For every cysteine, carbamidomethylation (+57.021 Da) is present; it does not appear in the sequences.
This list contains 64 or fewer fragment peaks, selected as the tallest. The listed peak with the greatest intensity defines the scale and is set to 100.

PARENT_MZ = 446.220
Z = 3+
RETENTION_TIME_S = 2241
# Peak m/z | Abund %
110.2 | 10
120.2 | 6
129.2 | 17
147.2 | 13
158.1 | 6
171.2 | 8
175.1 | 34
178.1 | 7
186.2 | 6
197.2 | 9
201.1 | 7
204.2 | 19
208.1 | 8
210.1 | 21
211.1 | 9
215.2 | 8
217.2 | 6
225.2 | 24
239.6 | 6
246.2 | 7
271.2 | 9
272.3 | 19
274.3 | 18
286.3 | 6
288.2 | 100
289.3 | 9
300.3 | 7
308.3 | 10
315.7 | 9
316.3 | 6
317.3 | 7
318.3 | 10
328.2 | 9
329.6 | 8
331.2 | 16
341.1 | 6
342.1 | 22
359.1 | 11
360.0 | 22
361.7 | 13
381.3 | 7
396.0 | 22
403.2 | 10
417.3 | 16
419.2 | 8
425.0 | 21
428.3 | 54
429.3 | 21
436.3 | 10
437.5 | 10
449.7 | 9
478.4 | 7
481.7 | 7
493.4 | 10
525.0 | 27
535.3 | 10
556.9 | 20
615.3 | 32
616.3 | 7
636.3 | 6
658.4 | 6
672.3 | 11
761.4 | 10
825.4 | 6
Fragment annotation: 110.2 -> immonium H; 158.1 -> y1-NH3+; 175.1 -> y1+; 197.2 -> a2+; 225.2 -> b2+; 239.6 -> b4++; 271.2 -> y2-NH3+; 288.2 -> y2+; 308.3 -> y5++; 361.7 -> b6++; 381.3 -> b3+; 403.2 -> y3+; 417.3 -> y10+++; 478.4 -> b4+; 556.9 -> y9++; 615.3 -> y5+; 616.3 -> y5+ M+1
Leading candidate: SHRPPM[Oxidation]PDDLR, 99%
PTMs: oxidation on M6
Chemical formula: C55H89N19O18S
Monoisotopic mass: 1335.6354 Da
Share of listed intensity explained: 36%
Bonds covered: 8 of 10
Measured neutral mass: 1335.638 Da
Order not shown by the fragments: P5-M6, P7-D8

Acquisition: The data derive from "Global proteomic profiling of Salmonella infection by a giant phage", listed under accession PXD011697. Taxonomy: Salmonella phage SPN3US. Sample details: material: cells; medium: M9CA medium with glucose. Digestion: trypsin. The instrument in this experiment was Orbitrap Fusion Lumos. Fragment masses are of low resolution, good to about 0.5 m/z.